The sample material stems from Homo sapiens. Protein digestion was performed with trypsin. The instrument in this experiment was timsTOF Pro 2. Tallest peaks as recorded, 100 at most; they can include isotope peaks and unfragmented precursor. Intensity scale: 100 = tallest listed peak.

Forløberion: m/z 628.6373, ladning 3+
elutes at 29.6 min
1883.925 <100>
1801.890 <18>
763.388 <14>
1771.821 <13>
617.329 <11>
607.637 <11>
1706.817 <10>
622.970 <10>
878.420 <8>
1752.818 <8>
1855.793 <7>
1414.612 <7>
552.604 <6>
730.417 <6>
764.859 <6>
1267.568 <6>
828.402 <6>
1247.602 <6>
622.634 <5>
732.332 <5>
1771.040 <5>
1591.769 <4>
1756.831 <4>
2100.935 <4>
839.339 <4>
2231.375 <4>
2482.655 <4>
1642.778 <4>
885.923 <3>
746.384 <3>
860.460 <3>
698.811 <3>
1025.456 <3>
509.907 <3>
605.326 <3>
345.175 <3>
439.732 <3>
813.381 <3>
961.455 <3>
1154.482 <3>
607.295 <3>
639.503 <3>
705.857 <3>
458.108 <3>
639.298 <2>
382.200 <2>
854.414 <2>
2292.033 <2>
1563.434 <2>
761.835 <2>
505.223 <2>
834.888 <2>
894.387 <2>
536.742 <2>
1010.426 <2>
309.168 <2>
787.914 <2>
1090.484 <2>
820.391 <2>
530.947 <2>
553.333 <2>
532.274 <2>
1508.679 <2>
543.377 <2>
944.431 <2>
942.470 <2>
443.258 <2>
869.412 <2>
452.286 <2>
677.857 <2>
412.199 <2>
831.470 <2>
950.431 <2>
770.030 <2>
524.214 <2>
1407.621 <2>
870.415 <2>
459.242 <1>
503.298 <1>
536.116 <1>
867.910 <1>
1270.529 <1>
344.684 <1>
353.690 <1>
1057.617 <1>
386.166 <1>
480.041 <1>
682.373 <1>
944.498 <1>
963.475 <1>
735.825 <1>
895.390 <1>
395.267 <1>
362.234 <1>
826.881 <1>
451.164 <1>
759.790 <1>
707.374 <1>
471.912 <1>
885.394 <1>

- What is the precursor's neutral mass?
  By the relation M = (m/z − 1.00728) × 3, M is 1882.890 Da.

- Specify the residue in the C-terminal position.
  Lysine (K).

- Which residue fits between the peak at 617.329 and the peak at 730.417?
  Here the gap is 113.088, a match for leucine or isoleucine (L/I) with its residue mass of 113.084.

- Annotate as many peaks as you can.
  309.17 (b5²⁺); 344.68 (y6-H2O²⁺); 345.18 (y6-NH3²⁺); 353.69 (y6²⁺); 362.23 (y3); 382.20 (y7²⁺); 452.29 (b4-H2O); 509.91 (y13³⁺); 552.60 (y14³⁺); 553.33 (b5-CH4SO); 605.33 (y5); 617.33 (b5); 622.63 (parent-H2O³⁺); 622.97 (parent-NH3³⁺); 698.81 (y12-H2O²⁺); 730.42 (b6); 761.84 (b13²⁺); 763.39 (y7); 828.40 (y14²⁺); 869.41 (b15²⁺); 878.42 (y8); 885.92 (y15²⁺); 961.46 (y9-CH4SO); 1025.46 (y9); 1154.48 (y10); 1267.57 (y11); 1414.61 (y12); 1706.82 (y15-CH4SO); 1752.82 (y15-H2O)

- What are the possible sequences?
  - IDKLM(ox)IEM(ox)DGTENKSK [almost certain]